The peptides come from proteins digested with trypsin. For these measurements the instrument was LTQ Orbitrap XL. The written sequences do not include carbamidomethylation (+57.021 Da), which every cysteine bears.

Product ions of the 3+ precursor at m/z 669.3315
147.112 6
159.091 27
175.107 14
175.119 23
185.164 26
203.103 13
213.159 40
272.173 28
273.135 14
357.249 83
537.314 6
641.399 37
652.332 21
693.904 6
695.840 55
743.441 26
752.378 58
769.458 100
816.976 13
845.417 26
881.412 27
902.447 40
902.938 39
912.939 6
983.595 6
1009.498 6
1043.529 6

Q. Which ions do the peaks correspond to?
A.
y(1) 175.119
y(4) 537.314
y(5) 652.332
y(7) 881.412
y(8) 1009.498
y(11)^2 695.840
y(12)^2 752.378
y(13)^2 845.417
y(14)^2 902.447
b(2) 203.103
a(2) 175.107
W immonium 159.091

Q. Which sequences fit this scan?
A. {"TTNWLSFFKNDDKYAR": "confident"}